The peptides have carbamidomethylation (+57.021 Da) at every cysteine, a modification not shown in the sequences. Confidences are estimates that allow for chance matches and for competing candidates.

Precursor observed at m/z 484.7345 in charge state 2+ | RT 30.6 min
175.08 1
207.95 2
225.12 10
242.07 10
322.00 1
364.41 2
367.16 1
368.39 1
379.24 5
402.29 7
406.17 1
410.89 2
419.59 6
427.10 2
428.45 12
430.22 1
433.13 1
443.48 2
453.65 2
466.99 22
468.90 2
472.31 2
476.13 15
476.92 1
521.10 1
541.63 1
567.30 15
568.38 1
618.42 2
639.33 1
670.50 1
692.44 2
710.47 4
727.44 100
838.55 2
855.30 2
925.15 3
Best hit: IQCSTGFR
Probability correct: 99%
Modified residues: only the fixed ones; Theoretical neutral mass: 967.4546 Da; Precursor mass error: -0.1 ppm; Explained intensity: 66%; Bonds covered: 4 of 7; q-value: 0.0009; Measured neutral mass: 967.454 Da; Order not fixed by the main ion series: S4-T5, G6-R8
Peaks accounted for:
379.24  y3
567.30  y5
727.44  y6
428.45  y7(2+)
242.07  b2
402.29  b3
710.47  y6-NH3
225.12  b2-NH3
568.38  y5 M+1

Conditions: The specimen is from Nephila pilipes. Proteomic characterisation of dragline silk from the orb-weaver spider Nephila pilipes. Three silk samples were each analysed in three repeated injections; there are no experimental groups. Sample conditions: material: dragline silk. Digestion: trypsin. The instrument used was LTQ Orbitrap. The fragment scans are low resolution (about ±0.5 m/z).